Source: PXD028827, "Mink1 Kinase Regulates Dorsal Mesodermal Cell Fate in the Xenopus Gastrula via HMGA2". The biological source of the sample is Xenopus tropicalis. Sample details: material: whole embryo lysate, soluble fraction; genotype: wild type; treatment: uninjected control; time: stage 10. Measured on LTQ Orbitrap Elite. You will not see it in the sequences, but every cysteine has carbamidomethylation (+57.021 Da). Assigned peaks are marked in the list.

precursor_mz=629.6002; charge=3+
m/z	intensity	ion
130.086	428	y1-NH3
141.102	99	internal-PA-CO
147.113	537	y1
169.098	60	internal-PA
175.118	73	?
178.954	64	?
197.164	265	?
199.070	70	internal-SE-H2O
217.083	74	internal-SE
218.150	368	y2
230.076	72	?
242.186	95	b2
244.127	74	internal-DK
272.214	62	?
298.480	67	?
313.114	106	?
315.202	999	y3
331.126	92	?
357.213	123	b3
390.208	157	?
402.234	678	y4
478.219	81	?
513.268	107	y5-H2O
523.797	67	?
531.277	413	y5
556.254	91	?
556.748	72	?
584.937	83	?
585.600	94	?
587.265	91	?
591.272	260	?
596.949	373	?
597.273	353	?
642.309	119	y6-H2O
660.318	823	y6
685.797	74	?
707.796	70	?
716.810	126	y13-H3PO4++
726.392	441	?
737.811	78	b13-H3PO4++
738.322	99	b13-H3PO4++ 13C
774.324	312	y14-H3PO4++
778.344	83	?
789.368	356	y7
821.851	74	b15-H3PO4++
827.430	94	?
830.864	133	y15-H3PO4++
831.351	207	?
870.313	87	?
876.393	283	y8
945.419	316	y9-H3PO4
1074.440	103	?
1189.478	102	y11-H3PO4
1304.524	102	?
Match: KLDKDDES(+79.97)SEEESPAK
ID confidence: fairly high, 95%
Not ruled out: KLDKDDESS(+79.97)EEESPAK - very low, 5%
Same sequence; the site is what is uncertain.
Share of listed intensity explained: 65%